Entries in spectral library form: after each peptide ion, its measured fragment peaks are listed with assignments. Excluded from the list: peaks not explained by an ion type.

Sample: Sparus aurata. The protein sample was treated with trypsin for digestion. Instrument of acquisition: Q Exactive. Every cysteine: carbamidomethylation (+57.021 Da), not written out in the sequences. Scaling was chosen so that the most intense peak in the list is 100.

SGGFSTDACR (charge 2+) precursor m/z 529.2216
74.0602 22 immonium T
88.0392 10 immonium D
117.0652 11 a_2
120.0800 100 immonium F
145.0596 30 b_2
159.0751 8 int DA-CO
175.1175 19 y_1
187.0698 9 int DA
202.0805 35 b_3
318.1206 7 y_2-NH3
406.1832 25 y_3
521.2076 17 y_4
622.2556 27 y_5
709.2869 71 y_6
856.3563 8 y_7
913.3730 7 y_8
Match probability: 0.99

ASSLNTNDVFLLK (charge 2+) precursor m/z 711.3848
120.0802 100 immonium F
129.1015 66 y_1-H2O
130.0854 39 y_1-NH3
131.0808 16 a_2
147.1118 60 y_1
159.0754 18 b_2
228.0962 50 b_3-H2O
246.1064 17 b_3
260.1951 26 y_2
520.3455 21 y_4
949.5344 24 y_8
1046.5493 15 y_9-NH3
1063.5735 38 y_9
1245.6841 23 y_11-H2O
Match probability: 0.99

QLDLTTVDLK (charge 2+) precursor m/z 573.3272
84.0446 16 immonium Q-NH3
84.0810 25 immonium K-NH3
86.0967 100 immonium L/I
101.0710 12 a_1
129.1018 31 y_1-H2O
130.0858 18 y_1-NH3
147.1122 47 y_1
183.1121 32 int TV-H2O
201.1225 14 int TV
214.1539 19 a_2
225.1223 10 b_2-NH3
260.1957 28 y_2
375.2220 11 y_3
564.3160 15 precursor-H2O^2
575.3384 13 y_5
676.3842 22 y_6
868.4380 11 b_8-H2O
904.4941 14 y_8
Match probability: 0.90

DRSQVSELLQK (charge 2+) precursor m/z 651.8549
101.0707 40 immonium Q
102.0547 13 immonium E
129.1016 100 y_1-H2O
130.0855 35 y_1-NH3
147.1118 65 y_1
215.1375 15 int EL-CO
242.1488 10 int LQ
243.1328 10 int EL
257.1591 23 y_2-H2O
258.1430 43 y_2-NH3
275.1693 29 y_2
388.2534 10 y_3
458.2271 11 b_8^2
501.3367 9 y_4
594.3369 15 y_10^2
643.3373 25 precursor-NH3^2
802.3641 56 b_7
915.4459 46 b_8
1000.5374 25 a_9
1028.5381 42 b_9
1156.5934 26 b_10
Match probability: 0.99